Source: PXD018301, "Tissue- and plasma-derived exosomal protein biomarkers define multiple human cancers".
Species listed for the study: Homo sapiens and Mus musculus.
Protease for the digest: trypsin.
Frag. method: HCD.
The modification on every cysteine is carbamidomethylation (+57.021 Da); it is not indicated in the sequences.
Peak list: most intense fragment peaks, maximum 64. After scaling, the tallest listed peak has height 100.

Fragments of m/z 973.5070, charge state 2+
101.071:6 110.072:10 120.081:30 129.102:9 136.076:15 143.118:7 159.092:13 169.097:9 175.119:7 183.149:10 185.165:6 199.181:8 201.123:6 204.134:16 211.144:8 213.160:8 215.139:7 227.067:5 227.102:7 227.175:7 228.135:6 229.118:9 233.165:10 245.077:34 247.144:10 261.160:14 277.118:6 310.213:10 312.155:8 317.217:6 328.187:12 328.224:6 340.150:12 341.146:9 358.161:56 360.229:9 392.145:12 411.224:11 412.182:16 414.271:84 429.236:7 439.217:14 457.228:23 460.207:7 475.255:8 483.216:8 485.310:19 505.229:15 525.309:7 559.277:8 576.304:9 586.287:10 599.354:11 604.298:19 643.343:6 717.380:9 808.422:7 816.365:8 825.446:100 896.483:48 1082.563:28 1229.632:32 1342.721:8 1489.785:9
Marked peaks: none
Candidates, best first: no peptide assigned
Neutral mass: 1944.999 Da